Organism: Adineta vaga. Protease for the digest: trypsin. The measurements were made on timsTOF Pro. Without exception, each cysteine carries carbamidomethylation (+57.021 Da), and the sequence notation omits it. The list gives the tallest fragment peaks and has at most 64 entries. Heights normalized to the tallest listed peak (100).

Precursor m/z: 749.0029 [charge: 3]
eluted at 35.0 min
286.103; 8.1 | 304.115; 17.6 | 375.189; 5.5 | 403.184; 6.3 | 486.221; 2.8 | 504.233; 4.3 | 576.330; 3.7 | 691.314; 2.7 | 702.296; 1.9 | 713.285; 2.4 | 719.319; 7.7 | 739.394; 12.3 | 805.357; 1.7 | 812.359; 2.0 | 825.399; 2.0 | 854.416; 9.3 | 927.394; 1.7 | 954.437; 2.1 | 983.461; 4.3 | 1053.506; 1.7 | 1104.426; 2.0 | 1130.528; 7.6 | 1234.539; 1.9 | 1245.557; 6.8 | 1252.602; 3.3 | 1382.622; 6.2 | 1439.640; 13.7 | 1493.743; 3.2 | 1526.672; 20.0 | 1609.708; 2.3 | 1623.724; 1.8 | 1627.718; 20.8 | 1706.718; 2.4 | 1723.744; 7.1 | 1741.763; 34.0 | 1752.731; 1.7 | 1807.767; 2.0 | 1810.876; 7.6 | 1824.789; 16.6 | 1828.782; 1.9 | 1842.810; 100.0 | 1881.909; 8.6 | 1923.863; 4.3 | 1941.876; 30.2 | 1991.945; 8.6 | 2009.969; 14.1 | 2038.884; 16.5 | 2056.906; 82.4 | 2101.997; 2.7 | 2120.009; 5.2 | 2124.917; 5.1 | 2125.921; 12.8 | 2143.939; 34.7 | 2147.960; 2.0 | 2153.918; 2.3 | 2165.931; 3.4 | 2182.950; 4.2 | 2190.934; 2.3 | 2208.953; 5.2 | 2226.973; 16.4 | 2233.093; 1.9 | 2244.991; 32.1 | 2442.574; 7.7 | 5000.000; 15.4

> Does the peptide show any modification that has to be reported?
None to report.

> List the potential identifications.
TSDVTNTSGHDFEDYCLKR, 99%

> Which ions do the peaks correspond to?
y4 at 576.330, y5 at 739.394, y6 at 854.416, y7 at 983.461, y8 at 1130.528, y9 at 1245.557, y10 at 1382.622, y11 at 1439.640, y12 at 1526.672, y13 at 1627.718, y14 at 1741.763, y15 at 1842.810, y16 at 1941.876, y17 at 2056.906, y18 at 2143.939, b3 at 304.115, b4 at 403.184, b5 at 504.233, b7 at 719.319, y13-H2O at 1609.708, y13-H2O^2 at 805.357, y14-H2O at 1723.744, y15-H2O at 1824.789, y16-H2O at 1923.863, y17-H2O at 2038.884, y18-H2O at 2125.921, b3-H2O at 286.103, b5-H2O at 486.221, b7-NH3 at 702.296, a4 at 375.189, parent at 2244.991

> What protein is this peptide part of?
RNA helicase (XAT740_LOCUS57654, A0A816FSI2, Adineta ricciae), residues 62 to 80 (shared; other genes: 12).

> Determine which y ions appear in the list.
y4, y5, y6, y7, y8, y9, y10, y11, y12, y13, y14, y15, y16, y17 and y18.